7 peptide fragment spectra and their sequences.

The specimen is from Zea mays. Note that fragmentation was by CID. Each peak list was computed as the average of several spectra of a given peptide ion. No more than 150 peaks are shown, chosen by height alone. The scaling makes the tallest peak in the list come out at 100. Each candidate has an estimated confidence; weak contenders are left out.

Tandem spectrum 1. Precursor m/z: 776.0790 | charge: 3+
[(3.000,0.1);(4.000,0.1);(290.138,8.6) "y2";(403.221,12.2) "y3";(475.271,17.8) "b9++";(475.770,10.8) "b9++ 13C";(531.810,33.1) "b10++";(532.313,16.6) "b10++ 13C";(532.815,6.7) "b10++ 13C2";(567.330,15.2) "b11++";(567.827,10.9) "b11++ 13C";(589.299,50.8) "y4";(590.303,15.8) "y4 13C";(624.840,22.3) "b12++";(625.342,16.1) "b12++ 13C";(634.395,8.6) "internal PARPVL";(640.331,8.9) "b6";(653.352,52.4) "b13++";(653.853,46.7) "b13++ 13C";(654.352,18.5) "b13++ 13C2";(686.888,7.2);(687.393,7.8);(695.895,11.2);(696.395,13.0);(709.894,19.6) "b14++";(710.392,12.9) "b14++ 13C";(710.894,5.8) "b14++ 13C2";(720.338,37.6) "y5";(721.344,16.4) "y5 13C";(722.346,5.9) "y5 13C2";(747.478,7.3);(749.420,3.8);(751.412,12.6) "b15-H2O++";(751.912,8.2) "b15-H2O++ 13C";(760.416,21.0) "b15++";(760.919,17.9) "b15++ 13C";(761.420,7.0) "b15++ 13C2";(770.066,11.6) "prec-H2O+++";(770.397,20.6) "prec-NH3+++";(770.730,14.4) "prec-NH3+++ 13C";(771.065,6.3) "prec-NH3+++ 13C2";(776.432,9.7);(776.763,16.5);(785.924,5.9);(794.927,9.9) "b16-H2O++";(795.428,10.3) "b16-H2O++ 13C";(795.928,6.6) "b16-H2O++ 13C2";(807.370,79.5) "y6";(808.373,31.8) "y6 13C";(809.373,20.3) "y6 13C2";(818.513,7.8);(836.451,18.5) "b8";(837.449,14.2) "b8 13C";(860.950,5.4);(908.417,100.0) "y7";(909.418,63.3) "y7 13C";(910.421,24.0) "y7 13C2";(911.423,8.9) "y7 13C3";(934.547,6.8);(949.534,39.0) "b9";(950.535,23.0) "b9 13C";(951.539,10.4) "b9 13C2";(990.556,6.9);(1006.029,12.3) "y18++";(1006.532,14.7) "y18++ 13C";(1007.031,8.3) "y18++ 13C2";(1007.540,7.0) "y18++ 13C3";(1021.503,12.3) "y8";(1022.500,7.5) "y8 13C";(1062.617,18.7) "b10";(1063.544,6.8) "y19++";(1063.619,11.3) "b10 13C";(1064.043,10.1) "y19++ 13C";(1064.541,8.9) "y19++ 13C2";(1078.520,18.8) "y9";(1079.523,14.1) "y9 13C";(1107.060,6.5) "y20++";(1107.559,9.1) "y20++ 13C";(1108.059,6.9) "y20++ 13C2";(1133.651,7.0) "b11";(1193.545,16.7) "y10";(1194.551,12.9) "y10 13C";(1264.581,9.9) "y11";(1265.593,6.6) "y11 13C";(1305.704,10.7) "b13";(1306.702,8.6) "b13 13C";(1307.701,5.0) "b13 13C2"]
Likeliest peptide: LSDPARPVLLADGLTSMWLDR (very strong)

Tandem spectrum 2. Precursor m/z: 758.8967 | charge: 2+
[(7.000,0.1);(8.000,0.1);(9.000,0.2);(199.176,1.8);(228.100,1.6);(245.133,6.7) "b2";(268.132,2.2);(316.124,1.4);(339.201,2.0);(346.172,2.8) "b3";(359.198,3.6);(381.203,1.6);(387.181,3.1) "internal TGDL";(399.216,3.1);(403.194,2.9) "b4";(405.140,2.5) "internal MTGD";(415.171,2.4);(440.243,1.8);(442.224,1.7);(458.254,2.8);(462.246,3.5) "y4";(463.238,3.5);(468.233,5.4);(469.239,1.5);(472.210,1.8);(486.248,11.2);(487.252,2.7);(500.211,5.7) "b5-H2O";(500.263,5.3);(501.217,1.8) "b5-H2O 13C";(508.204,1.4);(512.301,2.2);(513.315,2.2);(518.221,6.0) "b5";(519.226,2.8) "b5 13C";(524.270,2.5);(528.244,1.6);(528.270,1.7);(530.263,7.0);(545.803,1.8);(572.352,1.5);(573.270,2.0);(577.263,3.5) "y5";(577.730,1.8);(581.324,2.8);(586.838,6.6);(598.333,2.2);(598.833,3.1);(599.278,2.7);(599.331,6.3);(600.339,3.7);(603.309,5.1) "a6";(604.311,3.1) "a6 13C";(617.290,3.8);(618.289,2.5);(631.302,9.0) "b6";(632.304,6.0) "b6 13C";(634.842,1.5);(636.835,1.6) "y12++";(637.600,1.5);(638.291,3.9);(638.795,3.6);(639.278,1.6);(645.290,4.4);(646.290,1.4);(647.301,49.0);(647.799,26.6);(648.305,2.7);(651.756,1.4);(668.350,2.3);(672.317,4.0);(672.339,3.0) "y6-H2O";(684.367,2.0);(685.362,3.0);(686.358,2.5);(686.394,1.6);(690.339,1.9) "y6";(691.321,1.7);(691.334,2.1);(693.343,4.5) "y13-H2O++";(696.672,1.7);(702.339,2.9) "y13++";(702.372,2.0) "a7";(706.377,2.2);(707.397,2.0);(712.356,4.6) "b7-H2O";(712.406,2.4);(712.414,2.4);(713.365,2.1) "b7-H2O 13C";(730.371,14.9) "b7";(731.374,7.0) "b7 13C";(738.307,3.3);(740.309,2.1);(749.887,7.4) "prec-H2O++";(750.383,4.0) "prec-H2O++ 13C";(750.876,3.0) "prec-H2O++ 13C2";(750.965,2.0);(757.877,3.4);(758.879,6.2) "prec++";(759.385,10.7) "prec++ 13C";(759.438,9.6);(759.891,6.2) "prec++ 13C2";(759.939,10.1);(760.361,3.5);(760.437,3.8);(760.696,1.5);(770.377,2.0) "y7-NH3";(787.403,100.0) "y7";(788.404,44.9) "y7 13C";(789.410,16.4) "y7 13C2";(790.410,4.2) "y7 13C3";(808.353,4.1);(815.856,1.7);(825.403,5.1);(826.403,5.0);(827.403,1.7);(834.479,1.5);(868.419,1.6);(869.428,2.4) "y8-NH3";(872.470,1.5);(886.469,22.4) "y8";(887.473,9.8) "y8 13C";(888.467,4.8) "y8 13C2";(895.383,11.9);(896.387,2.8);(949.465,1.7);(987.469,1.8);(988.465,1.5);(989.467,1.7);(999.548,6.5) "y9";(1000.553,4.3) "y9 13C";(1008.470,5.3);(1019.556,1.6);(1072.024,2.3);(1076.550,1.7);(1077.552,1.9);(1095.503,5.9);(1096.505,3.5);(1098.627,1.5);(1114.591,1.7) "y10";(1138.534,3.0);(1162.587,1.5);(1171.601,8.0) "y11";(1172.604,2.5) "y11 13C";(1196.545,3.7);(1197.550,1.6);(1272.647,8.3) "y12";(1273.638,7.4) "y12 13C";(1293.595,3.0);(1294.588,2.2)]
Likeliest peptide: LMTGDLVPLDGMVR (very strong)

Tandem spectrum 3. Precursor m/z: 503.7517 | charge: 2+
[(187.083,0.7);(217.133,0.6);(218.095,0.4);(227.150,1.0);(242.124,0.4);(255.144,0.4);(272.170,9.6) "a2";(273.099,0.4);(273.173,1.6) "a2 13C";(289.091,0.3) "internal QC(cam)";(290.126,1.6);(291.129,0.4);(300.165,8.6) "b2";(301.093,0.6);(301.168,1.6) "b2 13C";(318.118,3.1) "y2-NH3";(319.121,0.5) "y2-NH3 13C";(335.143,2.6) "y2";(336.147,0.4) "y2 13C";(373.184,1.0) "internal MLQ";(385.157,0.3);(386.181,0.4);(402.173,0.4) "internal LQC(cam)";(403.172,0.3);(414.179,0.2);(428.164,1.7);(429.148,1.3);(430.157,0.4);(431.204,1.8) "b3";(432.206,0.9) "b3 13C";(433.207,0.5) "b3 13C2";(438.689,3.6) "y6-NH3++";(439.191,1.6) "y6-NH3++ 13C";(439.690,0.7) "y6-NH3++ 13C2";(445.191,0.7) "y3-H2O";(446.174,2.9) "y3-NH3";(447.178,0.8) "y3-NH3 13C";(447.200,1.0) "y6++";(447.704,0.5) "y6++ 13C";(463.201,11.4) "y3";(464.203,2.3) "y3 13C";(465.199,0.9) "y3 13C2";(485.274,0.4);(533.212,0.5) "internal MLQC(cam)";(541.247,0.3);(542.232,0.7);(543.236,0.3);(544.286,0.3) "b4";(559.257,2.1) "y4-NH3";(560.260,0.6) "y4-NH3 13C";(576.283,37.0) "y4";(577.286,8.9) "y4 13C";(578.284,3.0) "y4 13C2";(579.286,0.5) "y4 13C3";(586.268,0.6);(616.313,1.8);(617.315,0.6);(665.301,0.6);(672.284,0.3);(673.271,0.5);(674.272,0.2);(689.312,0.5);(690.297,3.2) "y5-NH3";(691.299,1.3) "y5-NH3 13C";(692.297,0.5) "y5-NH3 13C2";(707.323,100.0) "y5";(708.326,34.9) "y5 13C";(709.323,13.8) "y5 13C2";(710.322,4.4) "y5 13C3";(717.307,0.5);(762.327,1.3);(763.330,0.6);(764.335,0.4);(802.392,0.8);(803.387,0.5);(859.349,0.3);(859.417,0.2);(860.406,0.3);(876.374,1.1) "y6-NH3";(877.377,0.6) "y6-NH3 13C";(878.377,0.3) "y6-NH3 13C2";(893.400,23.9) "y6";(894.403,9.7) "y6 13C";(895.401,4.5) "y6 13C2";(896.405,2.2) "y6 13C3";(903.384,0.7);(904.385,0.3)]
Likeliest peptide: LWMLQC(cam)R (very strong)

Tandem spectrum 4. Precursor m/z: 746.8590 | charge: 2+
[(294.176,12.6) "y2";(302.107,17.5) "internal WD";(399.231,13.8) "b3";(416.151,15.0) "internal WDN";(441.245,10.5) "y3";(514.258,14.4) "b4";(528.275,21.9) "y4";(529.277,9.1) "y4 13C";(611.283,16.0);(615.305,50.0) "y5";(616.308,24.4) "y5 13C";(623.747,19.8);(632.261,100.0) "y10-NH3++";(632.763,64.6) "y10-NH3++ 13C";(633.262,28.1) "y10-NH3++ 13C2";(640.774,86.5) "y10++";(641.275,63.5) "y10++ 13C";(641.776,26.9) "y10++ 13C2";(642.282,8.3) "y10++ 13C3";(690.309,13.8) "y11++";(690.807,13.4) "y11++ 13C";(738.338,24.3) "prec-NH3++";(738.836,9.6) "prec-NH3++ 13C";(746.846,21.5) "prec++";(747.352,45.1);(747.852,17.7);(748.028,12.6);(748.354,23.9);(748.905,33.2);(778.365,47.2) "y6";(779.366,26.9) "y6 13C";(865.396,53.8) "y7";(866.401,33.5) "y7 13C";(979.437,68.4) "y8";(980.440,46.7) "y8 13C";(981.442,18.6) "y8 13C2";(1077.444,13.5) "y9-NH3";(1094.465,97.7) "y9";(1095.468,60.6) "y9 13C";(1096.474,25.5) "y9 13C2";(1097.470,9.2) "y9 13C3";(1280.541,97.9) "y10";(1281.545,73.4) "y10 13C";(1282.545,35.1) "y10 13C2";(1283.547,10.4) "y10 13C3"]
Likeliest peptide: LVWDNSYSSFFK (very strong)

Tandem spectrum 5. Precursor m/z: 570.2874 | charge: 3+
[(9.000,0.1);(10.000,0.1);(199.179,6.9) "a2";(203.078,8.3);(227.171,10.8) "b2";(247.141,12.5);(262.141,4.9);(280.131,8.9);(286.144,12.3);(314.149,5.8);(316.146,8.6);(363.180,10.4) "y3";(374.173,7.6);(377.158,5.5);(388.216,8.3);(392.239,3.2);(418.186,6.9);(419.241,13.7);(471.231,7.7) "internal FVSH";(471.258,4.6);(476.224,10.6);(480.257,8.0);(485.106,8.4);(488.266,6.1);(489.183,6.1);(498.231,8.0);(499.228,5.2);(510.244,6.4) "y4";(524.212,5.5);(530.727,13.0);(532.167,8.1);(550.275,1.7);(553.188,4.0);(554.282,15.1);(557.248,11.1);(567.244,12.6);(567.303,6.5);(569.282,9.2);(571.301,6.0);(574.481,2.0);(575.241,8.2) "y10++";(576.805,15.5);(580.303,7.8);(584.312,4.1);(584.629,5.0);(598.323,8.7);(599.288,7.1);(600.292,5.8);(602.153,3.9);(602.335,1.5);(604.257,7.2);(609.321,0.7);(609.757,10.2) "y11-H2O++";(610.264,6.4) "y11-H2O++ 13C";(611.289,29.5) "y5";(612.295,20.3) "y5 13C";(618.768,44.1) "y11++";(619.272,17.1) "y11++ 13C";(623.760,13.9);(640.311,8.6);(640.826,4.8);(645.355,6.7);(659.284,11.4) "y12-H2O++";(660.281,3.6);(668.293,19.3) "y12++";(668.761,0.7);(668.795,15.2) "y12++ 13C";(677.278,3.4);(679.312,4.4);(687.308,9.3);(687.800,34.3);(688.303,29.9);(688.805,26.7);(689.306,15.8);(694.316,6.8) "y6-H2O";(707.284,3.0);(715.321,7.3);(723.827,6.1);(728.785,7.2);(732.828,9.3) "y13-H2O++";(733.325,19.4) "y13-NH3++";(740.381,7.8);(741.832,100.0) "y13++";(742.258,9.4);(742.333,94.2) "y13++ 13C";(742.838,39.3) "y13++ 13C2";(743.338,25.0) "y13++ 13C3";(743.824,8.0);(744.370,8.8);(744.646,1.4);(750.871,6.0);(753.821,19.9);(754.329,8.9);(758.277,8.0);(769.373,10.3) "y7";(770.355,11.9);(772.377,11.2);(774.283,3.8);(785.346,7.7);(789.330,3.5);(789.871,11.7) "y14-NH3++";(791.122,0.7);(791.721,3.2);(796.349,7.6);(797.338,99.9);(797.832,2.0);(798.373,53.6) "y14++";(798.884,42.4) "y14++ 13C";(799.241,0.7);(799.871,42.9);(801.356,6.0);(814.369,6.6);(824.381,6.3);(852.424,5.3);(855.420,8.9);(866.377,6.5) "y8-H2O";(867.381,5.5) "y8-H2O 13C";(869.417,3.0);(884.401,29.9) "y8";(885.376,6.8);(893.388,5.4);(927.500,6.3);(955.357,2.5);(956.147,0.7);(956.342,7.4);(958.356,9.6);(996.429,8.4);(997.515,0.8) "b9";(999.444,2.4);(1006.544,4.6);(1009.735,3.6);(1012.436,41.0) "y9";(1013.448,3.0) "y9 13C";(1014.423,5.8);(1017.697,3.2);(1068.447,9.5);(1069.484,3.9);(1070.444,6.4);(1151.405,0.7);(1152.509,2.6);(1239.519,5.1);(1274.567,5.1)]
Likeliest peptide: LLFVSHQDGTTFMGR (very strong)

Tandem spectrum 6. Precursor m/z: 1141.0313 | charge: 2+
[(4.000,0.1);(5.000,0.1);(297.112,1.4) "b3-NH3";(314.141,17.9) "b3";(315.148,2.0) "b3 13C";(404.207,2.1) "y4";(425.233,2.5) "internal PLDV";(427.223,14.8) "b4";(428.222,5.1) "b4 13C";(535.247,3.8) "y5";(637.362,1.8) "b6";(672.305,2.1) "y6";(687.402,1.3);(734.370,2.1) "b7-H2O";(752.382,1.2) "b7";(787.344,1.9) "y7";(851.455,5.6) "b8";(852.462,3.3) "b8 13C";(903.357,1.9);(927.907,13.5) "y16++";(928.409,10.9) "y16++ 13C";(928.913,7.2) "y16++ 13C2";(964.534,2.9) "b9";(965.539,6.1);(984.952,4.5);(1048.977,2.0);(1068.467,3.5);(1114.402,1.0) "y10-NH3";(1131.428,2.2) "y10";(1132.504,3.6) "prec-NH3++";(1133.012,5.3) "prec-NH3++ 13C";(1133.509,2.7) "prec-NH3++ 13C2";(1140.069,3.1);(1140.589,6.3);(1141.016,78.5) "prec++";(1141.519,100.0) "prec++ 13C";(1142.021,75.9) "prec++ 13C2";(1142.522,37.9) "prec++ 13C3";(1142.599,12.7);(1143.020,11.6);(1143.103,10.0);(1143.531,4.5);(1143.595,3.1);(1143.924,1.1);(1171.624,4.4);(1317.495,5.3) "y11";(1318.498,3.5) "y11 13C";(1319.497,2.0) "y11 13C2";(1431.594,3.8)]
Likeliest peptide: NAQIPLDVIWNDDDHMDAAK (very strong)

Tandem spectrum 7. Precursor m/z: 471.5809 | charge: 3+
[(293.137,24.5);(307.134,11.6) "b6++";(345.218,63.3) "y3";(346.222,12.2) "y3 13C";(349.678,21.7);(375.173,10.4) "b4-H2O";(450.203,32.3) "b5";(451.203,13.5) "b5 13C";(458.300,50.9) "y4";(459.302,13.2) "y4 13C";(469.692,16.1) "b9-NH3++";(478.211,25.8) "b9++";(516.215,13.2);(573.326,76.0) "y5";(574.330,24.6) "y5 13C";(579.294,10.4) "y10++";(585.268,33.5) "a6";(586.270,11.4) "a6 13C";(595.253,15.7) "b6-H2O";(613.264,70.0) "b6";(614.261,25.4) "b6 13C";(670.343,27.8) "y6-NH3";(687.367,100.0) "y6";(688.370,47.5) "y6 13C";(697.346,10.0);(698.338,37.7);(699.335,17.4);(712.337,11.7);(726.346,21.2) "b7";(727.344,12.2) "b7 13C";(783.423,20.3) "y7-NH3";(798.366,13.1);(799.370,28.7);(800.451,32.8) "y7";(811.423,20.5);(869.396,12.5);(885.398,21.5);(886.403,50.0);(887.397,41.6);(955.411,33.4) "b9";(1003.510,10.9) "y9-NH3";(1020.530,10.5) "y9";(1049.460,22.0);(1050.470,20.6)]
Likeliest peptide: PGTHGYLNDLVAR (very strong)